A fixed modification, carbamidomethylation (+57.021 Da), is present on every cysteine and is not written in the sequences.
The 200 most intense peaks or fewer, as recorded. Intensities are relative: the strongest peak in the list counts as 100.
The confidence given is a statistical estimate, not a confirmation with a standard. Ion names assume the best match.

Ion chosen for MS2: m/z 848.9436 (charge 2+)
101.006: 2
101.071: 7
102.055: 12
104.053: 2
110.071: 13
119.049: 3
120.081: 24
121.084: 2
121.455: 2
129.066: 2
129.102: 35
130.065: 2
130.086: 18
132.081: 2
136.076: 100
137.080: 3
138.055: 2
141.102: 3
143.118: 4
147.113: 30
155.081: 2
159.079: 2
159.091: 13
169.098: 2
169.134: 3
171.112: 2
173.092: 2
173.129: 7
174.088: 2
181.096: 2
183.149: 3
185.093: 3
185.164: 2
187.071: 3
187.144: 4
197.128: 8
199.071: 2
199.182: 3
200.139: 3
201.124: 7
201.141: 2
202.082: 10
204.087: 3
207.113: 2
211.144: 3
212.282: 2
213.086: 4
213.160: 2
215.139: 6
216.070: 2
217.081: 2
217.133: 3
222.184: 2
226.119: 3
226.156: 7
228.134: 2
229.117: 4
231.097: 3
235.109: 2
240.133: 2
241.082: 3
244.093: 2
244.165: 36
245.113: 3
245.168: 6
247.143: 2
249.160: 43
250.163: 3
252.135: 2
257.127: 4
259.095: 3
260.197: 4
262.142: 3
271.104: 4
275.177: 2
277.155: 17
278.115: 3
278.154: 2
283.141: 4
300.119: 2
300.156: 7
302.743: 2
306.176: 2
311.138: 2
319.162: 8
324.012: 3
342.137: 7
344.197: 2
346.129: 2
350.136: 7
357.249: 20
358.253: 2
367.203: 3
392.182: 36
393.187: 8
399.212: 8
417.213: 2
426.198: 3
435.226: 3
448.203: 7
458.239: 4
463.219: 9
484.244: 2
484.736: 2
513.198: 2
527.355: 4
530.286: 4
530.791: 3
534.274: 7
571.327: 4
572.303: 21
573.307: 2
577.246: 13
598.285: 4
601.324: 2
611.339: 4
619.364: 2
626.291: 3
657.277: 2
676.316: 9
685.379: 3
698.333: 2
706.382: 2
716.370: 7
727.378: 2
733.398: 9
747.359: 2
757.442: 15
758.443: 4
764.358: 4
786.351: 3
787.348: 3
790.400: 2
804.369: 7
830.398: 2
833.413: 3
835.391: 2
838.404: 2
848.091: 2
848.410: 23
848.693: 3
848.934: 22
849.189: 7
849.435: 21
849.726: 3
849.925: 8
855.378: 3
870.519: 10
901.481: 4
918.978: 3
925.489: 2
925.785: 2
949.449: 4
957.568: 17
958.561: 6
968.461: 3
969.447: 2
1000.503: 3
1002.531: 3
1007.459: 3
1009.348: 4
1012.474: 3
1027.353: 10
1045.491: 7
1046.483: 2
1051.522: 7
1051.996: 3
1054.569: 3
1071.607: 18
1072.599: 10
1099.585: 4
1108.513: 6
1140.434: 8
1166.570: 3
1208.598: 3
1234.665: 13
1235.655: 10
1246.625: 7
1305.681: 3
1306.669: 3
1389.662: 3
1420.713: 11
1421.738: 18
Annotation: {"147.113": "y1", "244.165": "y2", "357.249": "y3", "527.355": "y5", "757.442": "y7", "957.568": "y9", "1071.607": "y10", "1234.665": "y11", "277.155": "b2", "392.182": "b3", "463.219": "b4", "129.102": "y1-H2O", "130.086": "y1-NH3", "226.156": "y2-H2O", "1054.569": "y10-NH3", "249.160": "a2", "435.226": "a4", "143.118": "int AV-CO", "171.112": "int AV", "173.129": "int SL-CO", "174.088": "int NS-CO", "183.149": "int LP-CO", "185.164": "int VL-CO", "187.071": "int DA", "187.144": "int LT-CO", "197.128": "int LT-H2O", "201.124": "int SL", "202.082": "int NS", "207.113": "int AY-CO", "211.144": "int LP", "213.086": "int TE-H2O", "213.160": "int VL", "215.139": "int LT", "229.117": "int LD", "231.097": "int TE", "235.109": "int AY", "278.115": "int YN", "300.156": "int LDA", "350.136": "int DAY", "102.055": "imm. E", "136.076": "imm. Y", "137.080": "imm. Y 13C", "245.168": "y2 13C", "250.163": "a2 13C", "358.253": "y3 13C", "393.187": "b3 13C", "758.443": "y7 13C"}
Peptide matches:
  YLDAYNSLTEAVLPK, 99%
Modifications: none | Calculated mass: 1695.8720 Da | From protein: Protein NipSnap homolog 1 (NIPSNAP1, Q9BPW8) | Position in protein: 83-97 | Organism: Homo sapiens

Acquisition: Biological source: Homo sapiens. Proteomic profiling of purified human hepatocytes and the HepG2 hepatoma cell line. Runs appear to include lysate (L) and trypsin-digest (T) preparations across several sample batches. Conditions of this sample: method: Q Exactive, LC-MS/MS. Tandem mass spectra were obtained by HCD.